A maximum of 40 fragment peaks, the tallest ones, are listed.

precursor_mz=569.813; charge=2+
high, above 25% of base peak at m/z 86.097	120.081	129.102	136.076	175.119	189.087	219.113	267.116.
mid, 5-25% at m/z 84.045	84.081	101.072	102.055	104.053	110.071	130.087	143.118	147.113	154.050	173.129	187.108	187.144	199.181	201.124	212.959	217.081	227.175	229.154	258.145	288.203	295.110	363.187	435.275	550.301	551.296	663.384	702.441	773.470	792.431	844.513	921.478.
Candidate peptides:
#1 YMAAIILSEK, confident
Formula: C52H87N11O15S | Monoisotopic mass: 1137.6104 Da | Share of listed intensity explained: 50% | Backbone bonds with an ion: 5 of 9 | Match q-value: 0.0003 | Source protein: Plasmalemma vesicle associated protein (PLVAP, Q3ZC85) | Location: 132-141 | Protein's organism: Bos taurus | Measured neutral mass: 1137.611 Da | Stretches of unproven order: Y1-M2, S8-E9
Ion assignments:
y(1) 147.113
y(3) 363.187
y(6) 702.441
y(7) 773.470
y(8) 844.513
b(2) 295.110
y(1)-H2O 129.102
y(1)-NH3 130.087
y(2)-H2O 258.145
a(2) 267.116
imm. E-H2O 84.045
imm. K-NH3 84.081
imm. L/I 86.097
imm. E 102.055
imm. M 104.053
imm. Y 136.076

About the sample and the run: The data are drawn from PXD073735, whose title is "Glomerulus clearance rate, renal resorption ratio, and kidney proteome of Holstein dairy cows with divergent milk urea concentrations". Sample species: Bos taurus. Sample details: strain: German Holstein; material: kidney cortex and medulla; medium: total mixed ration, 15% crude protein. Peptides were produced with trypsin as the protease. Acquisition was done on Q Exactive HF.